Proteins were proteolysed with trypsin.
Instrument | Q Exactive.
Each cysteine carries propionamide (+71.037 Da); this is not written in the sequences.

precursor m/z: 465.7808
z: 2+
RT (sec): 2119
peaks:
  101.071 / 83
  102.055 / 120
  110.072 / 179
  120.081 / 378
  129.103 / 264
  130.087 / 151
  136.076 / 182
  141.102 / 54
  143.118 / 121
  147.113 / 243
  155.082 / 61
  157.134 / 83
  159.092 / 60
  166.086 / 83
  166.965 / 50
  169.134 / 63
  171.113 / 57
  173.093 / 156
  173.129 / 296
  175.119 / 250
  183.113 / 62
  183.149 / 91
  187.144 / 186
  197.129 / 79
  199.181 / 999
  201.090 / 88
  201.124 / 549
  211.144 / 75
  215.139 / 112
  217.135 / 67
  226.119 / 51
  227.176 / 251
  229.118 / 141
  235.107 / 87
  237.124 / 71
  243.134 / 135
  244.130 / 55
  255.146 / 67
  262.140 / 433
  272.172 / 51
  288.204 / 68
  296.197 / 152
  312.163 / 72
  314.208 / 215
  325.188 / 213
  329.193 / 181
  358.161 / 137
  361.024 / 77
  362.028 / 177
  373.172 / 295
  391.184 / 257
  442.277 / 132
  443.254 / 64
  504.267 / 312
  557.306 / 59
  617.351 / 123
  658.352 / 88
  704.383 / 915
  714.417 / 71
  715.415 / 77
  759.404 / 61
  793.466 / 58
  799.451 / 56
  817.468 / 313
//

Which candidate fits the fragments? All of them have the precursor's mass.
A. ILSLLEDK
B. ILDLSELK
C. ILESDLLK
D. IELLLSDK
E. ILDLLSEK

A (ILSLLEDK). Tally of matched b and y ions: 9 for A, 4 for B, 5 for C, 4 for D and 4 for E.

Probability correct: 99%
Peak identities: 147.113: y1 | 262.140: y2 | 391.184: y3 | 504.267: y4 | 617.351: y5 | 704.383: y6 | 817.468: y7 | 227.176: b2 | 314.208: b3 | 129.103: y1-H2O | 130.087: y1-NH3 | 244.130: y2-H2O | 373.172: y3-H2O | 799.451: y7-H2O | 296.197: b3-H2O | 199.181: a2 | 173.129: internal LS-CO | 183.113: internal LS-H2O | 201.124: internal LS | 215.139: internal LE-CO | 243.134: internal LE | 358.161: internal LED | 443.254: internal SLLE | 102.055: imm E